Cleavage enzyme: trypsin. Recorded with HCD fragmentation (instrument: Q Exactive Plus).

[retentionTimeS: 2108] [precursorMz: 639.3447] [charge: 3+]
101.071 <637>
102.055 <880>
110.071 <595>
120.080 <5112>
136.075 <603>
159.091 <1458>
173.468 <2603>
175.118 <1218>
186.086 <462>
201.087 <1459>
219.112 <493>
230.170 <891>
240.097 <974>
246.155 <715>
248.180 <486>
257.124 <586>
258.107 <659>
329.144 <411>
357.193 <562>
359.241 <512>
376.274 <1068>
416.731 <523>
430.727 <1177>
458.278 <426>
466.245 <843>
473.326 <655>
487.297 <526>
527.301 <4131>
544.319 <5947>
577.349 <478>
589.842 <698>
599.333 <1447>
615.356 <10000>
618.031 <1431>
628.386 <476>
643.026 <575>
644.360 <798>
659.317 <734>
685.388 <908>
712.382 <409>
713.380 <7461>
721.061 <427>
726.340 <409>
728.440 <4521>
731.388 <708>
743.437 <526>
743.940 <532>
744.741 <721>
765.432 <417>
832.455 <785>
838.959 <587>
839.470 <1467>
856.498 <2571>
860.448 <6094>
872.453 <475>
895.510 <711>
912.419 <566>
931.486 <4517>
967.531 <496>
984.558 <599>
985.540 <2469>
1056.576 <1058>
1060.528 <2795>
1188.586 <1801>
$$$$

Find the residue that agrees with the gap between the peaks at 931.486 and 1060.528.
The interval measures 129.042 and matches glutamate (E), residue mass 129.043.

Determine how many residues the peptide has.
The peptide is 15 residues long.

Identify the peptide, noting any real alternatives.
[+229.1629]-PAEWFAEQLAGQIAR (firm, 99%)

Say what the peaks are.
[(615.356, "y6"), (713.380, "b4"), (860.448, "b5"), (544.319, "y5"), (120.080, "Imm-F"), (728.440, "y7"), (931.486, "b6"), (527.301, "b3"), (1060.528, "b7"), (856.498, "y8"), (985.540, "y9"), (1188.586, "b8"), (839.470, "y8-NH3"), (201.087, "AE internal"), (159.091, "Imm-W"), (175.118, "y1"), (1056.576, "y10"), (240.097, "EQ-H2O internal"), (685.388, "a4"), (230.170, "whole tag"), (102.055, "Imm-E"), (832.455, "a5"), (246.155, "y2"), (258.107, "EQ internal"), (101.071, "Imm-Q"), (257.124, "AGQ internal"), (487.297, "y4"), (359.241, "y3"), (967.531, "y9-H2O"), (219.112, "FA internal"), (186.086, "GQ internal"), (329.144, "AEQ internal")]